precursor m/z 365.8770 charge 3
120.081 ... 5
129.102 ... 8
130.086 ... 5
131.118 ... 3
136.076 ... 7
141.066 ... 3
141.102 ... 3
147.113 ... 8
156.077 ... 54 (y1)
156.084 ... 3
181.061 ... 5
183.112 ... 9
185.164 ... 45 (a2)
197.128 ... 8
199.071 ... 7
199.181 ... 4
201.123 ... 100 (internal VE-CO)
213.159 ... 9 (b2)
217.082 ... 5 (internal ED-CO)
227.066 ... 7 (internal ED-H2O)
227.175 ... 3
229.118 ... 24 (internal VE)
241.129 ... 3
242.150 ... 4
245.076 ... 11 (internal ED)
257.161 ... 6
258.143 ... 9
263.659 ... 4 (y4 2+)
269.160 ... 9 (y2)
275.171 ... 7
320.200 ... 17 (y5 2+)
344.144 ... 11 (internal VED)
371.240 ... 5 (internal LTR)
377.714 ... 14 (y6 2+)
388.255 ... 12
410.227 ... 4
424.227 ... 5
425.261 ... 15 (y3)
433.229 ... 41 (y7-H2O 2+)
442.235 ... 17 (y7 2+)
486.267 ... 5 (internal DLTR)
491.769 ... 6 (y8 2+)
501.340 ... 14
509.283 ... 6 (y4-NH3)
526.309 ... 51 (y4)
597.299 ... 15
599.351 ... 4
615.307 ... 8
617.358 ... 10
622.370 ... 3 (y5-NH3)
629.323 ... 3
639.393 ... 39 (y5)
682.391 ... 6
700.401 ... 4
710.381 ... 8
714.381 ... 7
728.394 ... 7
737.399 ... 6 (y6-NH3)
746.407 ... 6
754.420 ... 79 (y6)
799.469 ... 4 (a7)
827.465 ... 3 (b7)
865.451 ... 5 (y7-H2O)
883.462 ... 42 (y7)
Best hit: IVEDLTRIH, probability 99%
Modified residues: none
Molecular formula: C48H82N14O15
Monoisotopic mass: 1094.6084 Da
Precursor mass error: +0.7 ppm
Bonds covered: 8 of 8
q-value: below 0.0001
Species: Trichoplusia ni

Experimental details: The sample under study is from Trichoplusia ni. Experimental condition: strain: High Five cells; material: purified recombinant human UBR4/KCMF1/CALM1 complex with copurified insect proteins; extract: HisTrap affinity and size-exclusion purification. Digestion enzyme: trypsin. MS2 spectra: HCD, acquired on Orbitrap Exploris 480.